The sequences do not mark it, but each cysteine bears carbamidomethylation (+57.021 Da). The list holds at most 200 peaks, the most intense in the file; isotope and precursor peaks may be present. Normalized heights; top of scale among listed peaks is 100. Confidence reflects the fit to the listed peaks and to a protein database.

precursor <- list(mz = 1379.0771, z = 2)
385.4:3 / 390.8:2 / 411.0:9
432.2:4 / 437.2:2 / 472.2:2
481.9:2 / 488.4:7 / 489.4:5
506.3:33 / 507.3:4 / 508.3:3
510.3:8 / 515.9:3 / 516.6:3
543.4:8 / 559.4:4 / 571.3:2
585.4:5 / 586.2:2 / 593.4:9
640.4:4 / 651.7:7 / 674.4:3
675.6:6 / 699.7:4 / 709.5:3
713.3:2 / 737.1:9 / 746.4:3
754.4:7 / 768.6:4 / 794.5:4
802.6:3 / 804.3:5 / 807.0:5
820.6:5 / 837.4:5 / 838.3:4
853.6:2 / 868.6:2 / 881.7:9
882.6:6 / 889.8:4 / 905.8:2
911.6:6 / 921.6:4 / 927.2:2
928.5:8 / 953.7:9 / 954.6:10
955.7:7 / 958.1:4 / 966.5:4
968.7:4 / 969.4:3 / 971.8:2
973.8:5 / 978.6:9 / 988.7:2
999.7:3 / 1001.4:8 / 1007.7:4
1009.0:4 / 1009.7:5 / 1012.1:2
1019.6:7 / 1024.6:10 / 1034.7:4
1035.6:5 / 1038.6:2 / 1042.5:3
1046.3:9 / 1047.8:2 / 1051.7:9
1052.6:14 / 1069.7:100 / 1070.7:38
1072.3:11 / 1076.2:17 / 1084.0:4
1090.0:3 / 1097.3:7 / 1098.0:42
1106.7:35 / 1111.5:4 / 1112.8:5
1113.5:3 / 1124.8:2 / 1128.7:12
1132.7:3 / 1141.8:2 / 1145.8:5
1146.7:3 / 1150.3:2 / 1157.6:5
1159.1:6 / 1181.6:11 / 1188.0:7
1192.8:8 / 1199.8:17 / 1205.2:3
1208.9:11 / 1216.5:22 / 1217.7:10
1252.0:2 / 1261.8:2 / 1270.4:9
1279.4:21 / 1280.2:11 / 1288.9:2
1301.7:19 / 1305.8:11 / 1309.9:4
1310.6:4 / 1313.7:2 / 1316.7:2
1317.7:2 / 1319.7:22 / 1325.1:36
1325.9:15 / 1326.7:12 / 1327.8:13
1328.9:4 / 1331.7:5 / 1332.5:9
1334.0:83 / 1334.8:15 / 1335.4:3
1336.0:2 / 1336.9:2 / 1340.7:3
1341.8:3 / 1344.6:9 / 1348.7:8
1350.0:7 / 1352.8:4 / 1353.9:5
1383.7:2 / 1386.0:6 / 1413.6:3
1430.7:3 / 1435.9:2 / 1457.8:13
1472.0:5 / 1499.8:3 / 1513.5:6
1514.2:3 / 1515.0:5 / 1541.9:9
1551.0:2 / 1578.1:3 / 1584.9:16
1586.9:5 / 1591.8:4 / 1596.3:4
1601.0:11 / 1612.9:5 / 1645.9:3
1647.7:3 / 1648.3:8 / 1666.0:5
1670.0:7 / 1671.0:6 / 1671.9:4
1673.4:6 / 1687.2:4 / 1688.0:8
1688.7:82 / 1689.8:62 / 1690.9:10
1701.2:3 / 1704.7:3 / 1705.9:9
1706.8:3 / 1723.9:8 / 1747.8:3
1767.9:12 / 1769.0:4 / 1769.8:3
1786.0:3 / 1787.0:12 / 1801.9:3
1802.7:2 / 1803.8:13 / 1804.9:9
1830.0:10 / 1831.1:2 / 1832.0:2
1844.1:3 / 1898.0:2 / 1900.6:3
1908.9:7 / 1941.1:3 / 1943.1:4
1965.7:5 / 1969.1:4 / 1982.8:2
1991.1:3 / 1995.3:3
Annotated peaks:
432.2: a4
506.3: y4
507.3: y4 isotope
928.5: y7
954.6: b9
955.7: b9 isotope
1051.7: b10-18
1052.6: b10-17
1069.7: b10
1070.7: b10 isotope
1216.5: y10
1279.4: y22^2
1344.6: y11
1413.6: b13
1457.8: y12
1541.9: b14
1612.9: b15
1670.0: b16
1671.0: b16 isotope
1688.7: y14
1689.8: y14 isotope
1803.8: y15
1804.9: y15 isotope
1830.0: b17
1831.1: b17 isotope
Top candidate: LSCVSPPGRDACLQAGCCFDDTDR, 0.90
Modified residues: only the fixed ones
Molecular formula: C109H173N35O41S4
Theoretical neutral mass: 2756.1411 Da
Mass error: -0.5 ppm
Matched intensity: 31%
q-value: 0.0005
Protein: Zona pellucida glycoprotein 1 (ZP1, A0A8V0Z7G6)
Precursor neutral mass: 2756.140 Da
Order taken from the database: L1-S2, C3-R9, A11-C12, C18-D20, D21-R24

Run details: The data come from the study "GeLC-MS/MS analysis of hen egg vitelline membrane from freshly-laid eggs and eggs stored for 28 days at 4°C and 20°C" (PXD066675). Organism: Gallus gallus. Experimental condition: strain: Lohmann Tradition laying hens; material: egg vitelline membrane; time: 28 days storage; treatment: storage at 20 °C. The protein sample was treated with trypsin for digestion. Instrument used: LTQ Orbitrap Velos. The fragment scans are low resolution (about ±0.5 m/z).